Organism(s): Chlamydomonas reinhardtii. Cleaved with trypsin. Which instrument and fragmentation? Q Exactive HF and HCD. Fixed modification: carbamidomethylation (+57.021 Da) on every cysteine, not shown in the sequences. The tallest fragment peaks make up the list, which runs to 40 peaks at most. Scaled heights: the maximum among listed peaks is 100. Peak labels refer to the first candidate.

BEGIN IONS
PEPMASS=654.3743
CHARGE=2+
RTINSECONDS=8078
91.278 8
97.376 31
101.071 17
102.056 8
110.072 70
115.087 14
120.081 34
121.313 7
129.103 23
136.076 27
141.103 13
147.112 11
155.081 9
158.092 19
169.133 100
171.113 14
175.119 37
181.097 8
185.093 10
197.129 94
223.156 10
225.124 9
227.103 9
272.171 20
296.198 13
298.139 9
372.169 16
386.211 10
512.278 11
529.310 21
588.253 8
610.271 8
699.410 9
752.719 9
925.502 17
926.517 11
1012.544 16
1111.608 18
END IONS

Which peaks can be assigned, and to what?
y1 +R 175.12
y5 529.31
y7 +AV 699.41
y9 +PE 925.50
y10 +S 1012.54
y11 +V 1111.61
b2 +PV 197.13
b3 +V 296.20
y1-NH3 158.09
y5-NH3 512.28
a2 169.13
internal PG 155.08
internal AV 171.11
internal SP 185.09
internal PE 227.10
internal PEA 298.14
imm E 102.06

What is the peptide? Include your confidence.
PVVSPEAVPGSLR
Estimated probability: 0.99
Other candidates: nothing close

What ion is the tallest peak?
That's a2 at m/z 169.133, in other words the first 2 residues (PV), charge 1+, minus CO.

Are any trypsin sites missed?
The peptide contains none.

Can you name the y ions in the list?
y1, y5, y7, y9, y10 and y11.

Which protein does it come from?
Guanylate cyclase domain-containing protein (CHLRE_14g624450v5, A0A2K3CYA8), residues 1598 to 1610.